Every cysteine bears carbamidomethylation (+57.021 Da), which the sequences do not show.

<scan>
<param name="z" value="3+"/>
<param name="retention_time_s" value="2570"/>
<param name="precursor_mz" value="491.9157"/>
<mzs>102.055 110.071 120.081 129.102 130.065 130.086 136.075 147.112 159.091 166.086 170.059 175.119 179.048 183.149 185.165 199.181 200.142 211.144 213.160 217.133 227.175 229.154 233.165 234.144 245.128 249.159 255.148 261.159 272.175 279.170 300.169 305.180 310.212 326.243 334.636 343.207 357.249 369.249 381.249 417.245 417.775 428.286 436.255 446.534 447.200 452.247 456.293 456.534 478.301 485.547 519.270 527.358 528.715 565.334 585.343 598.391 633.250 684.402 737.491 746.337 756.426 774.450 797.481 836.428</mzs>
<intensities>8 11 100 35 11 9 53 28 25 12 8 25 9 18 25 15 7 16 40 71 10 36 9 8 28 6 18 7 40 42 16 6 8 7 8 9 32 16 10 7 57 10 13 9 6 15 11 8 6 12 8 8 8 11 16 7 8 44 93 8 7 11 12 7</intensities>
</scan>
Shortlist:
1. KEDMELYLFASK, very likely, 90%
Modifications: none; Chemical formula: C67H104N14O21S; Calculated mass: 1472.7221 Da; Error: +2.1 ppm; Explained intensity: 23%; Cleavages seen: 7 of 11; Order not fixed by the main ion series: K1-E5
Annotated peaks: 147.112 y1; 234.144 y2; 305.180 y3; 452.247 y4; 565.334 y5; 633.250 b5; 746.337 b6; 129.102 y1-H2O; 130.086 y1-NH3; 102.055 imm E; 120.081 imm F; 136.075 imm Y

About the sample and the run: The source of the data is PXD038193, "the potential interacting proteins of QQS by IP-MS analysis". The sample was sourced from Arabidopsis thaliana. Recorded for this sample: material: anthers; time: flower stage 12-15; genotype: QQS overexpression (35S:QQS-Flag); extract: anti-FLAG immunoprecipitation. The protease here was trypsin. Spectra from LTQ, fragmentation method HCD.